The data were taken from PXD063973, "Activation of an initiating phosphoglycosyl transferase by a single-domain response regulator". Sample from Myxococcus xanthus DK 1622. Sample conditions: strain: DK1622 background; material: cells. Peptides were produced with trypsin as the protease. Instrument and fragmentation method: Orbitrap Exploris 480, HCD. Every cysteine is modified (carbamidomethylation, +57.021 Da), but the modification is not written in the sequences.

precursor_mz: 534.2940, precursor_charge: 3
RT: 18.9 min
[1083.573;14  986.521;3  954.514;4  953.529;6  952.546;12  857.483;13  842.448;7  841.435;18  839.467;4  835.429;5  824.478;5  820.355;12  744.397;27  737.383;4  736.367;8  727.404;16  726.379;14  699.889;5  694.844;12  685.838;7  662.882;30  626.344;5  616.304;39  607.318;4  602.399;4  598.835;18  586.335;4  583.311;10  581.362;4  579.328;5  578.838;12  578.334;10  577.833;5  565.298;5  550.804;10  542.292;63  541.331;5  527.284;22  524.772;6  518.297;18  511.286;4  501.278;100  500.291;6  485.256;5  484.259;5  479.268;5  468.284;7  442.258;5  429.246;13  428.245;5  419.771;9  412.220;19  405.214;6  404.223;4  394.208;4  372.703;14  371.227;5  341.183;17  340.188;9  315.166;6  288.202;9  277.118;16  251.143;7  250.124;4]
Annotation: y3 +TQR = 404.22, y4 +P = 501.28, y4(2+) = 251.14, y5 +D = 616.30, y8 +ELK = 986.52, y9 +P = 1083.57, y9(2+) = 542.29, y10(2+) +L = 598.84, y11(2+) +K = 662.88, y11(3+) = 442.26, y12(2+) +E = 727.40, b2 +FE = 277.12, b3 +K = 405.21, b4 +L = 518.30, b6 +PE = 744.40, b6(2+) = 372.70, b7 +L = 857.48, b7(2+) = 429.25, b9(2+) +KD = 550.80, y4-NH3 = 484.26, y8-NH3(2+) = 485.26, b4-H2O = 500.29, b6-H2O = 726.38, b7-H2O = 839.47, internal-LPE = 340.19, internal-KDP = 341.18, internal-EKL = 371.23, internal-EKLP = 468.28, internal-PELKD = 583.31
Plausible peptides:
  FEKLPELKDPTQR: 0.99
Chemical formula: C72H117N19O22 | Calculated mass: 1599.8621 Da | Bond coverage: 10 of 12 | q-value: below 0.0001 | Protein: Cytochrome c family protein (MXAN_6082, Q1CZF6) | Position in protein: 60-72 | Taxon: Myxococcus xanthus | Precursor neutral mass: 1599.860 Da | Residues the ladder does not order: T11-R13